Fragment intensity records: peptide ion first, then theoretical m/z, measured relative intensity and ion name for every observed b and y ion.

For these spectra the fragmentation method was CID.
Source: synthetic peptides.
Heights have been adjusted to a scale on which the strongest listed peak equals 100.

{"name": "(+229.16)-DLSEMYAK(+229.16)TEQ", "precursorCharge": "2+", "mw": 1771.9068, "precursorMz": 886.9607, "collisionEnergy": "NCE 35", "Mz": [345.197, 458.281, 545.313, 674.356, 698.881, 734.425, 749.405, 805.396, 813.926, 968.460, 1039.497, 1099.566, 1228.608, 1315.640, 1396.755, 1428.724], "intensity": [14, 7, 7, 20, 32, 13, 17, 39, 100, 31, 12, 18, 7, 14, 2, 10], "annotation": ["b1", "b2", "b3", "b4", "b8(2+)", "y4", "b9(2+)", "b5", "b10(2+)", "b6", "b7", "y7", "y8", "y9", "b8", "y10"]}

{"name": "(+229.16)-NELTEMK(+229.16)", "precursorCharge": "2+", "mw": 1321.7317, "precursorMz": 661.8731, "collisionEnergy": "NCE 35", "Mz": [344.213, 376.276, 473.256, 490.270, 507.316, 586.340, 636.359, 687.387, 737.406, 816.430, 850.491, 947.471, 979.533], "intensity": [29, 47, 100, 3, 93, 59, 39, 24, 80, 76, 83, 30, 31], "annotation": ["b1", "y1", "b2", "y6(2+)", "y2", "b3", "y3", "b4", "y4", "b5", "y5", "b6", "y6"]}

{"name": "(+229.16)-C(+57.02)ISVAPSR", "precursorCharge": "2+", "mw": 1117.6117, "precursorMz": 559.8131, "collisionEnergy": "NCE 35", "Mz": [175.119, 262.151, 359.204, 390.201, 430.241, 503.285, 529.309, 590.317, 616.341, 689.385, 729.425, 760.422, 857.475, 944.507], "intensity": [15, 1, 22, 43, 21, 23, 30, 19, 37, 39, 38, 100, 1, 26], "annotation": ["y1", "y2", "y3", "b1", "y4", "b2", "y5", "b3", "y6", "b4", "y7", "b5", "b6", "b7"]}

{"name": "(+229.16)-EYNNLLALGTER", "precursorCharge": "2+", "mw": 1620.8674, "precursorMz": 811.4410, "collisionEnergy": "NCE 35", "Mz": [304.162, 323.680, 359.213, 405.209, 462.231, 493.785, 522.276, 575.315, 632.338, 636.319, 646.352, 750.362, 759.436, 863.446, 872.520, 976.530, 986.563, 1047.567, 1100.606, 1160.651, 1217.673, 1263.669, 1318.720, 1447.763], "intensity": [3, 1, 46, 2, 24, 9, 30, 28, 1, 34, 62, 88, 47, 85, 31, 96, 33, 100, 45, 56, 13, 66, 10, 28], "annotation": ["y2", "y6(2+)", "b1", "y3", "y4", "y9(2+)", "b2", "y5", "y11(2+)", "b3", "y6", "b4", "y7", "b5", "y8", "b6", "y9", "b7", "y10", "b8", "b9", "y11", "b10", "b11"]}

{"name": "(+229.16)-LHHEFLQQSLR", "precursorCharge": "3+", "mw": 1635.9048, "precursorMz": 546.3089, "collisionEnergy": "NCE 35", "Mz": [175.119, 288.203, 309.190, 316.180, 343.254, 372.722, 373.711, 375.235, 447.245, 480.313, 503.294, 510.777, 567.817, 579.307, 617.372, 631.352, 675.362, 731.904, 744.436, 746.415, 891.505, 893.483, 1006.567, 1020.547], "intensity": [2, 2, 30, 1, 7, 3, 100, 9, 64, 65, 40, 2, 12, 49, 16, 37, 3, 3, 28, 4, 45, 3, 1, 12], "annotation": ["y1", "y2", "b3(2+)", "y5(2+)", "b1", "y6(2+)", "b4(2+)", "y3", "b5(2+)", "b2", "y4", "y8(2+)", "b7(2+)", "y9(2+)", "b3", "y5", "b9(2+)", "b10(2+)", "y6", "b4", "y7", "b5", "b6", "y8"]}

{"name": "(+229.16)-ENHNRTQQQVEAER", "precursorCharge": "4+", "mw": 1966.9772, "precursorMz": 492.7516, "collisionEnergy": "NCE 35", "Mz": [175.119, 304.162, 305.661, 359.213, 375.199, 455.899, 473.256, 499.250, 504.241, 531.936, 537.265, 555.286, 555.615, 598.629, 603.310, 610.315, 619.315, 622.821, 679.842, 683.345, 724.358, 731.368, 732.879, 797.400, 832.919], "intensity": [3, 2, 4, 5, 15, 100, 3, 3, 52, 7, 11, 7, 14, 3, 30, 4, 16, 5, 12, 23, 2, 6, 6, 1, 1], "annotation": ["y1", "y2", "b3(2+)", "b1", "y3", "b9(3+)", "b2", "y12(3+)", "y4", "b11(3+)", "y13(3+)", "b7(2+)", "b12(3+)", "b13(3+)", "y5", "b3", "b8(2+)", "y10(2+)", "y11(2+)", "b9(2+)", "b4", "y6", "b10(2+)", "b11(2+)", "b12(2+)"]}

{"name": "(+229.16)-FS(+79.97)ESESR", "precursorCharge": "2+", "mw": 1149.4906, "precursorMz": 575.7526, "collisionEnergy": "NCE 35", "Mz": [175.119, 262.151, 304.138, 377.239, 387.637, 391.194, 478.226, 544.237, 607.268, 673.280, 760.312, 774.267, 889.354, 976.386], "intensity": [7, 100, 2, 15, 5, 7, 39, 63, 52, 13, 4, 8, 37, 5], "annotation": ["y1", "y2", "y5(2+)", "b1", "y6(2+)", "y3", "y4", "b2", "y5", "b3", "b4", "y6", "b5", "b6"]}